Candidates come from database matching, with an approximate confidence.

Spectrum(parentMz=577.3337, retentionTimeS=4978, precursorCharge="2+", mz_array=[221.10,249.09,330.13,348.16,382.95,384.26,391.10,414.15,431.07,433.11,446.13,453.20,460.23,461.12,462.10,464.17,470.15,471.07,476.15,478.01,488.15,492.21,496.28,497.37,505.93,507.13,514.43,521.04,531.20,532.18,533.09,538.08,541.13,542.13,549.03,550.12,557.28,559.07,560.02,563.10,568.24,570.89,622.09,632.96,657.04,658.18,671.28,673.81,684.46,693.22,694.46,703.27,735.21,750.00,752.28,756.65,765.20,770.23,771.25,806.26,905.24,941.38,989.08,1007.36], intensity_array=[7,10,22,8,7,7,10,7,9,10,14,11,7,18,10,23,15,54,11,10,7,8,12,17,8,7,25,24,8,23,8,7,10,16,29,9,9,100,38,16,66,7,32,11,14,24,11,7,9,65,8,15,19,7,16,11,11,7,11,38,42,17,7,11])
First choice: FTVLATGFGIK (prob. 99%)
Modified residues: none
Explained intensity: 39%
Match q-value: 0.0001
Neutral mass: 1152.653 Da
Order not fixed by the main ion series: F1-T2, F8-I10
Marked peaks:
- prec-H2O²⁺, 568.24
- y7, 693.22
- y9, 905.24
- y8, 806.26
- y6, 622.09
- y5, 521.04
- b5, 532.18
- y4, 464.17
- b3-H2O, 330.13
- b4, 461.12
- y4-H2O, 446.13
- y9²⁺, 453.20
- b10, 1007.36
- a4, 433.11
- b2, 249.09
- b3, 348.16
- b5 M+1, 533.09
- a2, 221.10

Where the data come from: Enzymatic digestion was performed using trypsin. Measured on Orbitrap Fusion Lumos (CID). Fragments were measured at unit resolution, so match them within 0.5 m/z.